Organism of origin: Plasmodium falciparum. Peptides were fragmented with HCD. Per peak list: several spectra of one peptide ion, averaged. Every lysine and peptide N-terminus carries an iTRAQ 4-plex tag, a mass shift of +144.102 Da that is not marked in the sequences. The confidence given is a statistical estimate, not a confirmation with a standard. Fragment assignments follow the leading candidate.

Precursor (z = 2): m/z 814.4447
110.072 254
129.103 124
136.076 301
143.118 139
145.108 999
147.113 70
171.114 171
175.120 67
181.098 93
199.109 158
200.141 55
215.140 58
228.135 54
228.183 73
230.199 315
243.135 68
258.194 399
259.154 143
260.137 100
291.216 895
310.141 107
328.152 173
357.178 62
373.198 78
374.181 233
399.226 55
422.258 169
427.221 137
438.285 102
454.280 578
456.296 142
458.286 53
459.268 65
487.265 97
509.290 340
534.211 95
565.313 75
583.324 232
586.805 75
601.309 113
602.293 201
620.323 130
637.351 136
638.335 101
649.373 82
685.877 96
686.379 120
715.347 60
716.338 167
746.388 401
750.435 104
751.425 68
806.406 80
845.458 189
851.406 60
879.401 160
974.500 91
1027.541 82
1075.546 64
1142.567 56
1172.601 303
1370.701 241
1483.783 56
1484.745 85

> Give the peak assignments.
y1 +K (291.216); y2 +Y (454.280); y3 +E (583.324); y4 +Y (746.388); y5 +V (845.458); y6 +E (974.500); y7 +T (1075.546); y8 +P (1172.601); y8^2 (586.805); y10 +PT (1370.701); b1 +L (258.194); b3 +PT (456.296); y3-H2O (565.313); b3-H2O (438.285); a1 (230.199); internal-PT-CO (171.114); internal-PT-H2O (181.098); internal-PT (199.109); internal-PTE-H2O (310.141); internal-PTE (328.152); internal-PTEV (427.221); imm. Y (136.076); cleaved tag (145.108)

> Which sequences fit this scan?
LPTPTEVYEYK
How sure: 0.99
Next best: n/a

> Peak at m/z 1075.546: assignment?
Assignment for m/z 1075.546: y7, i.e. the last 7 residues (TEVYEYK), charge 1+.

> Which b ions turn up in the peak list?
b1 and b3.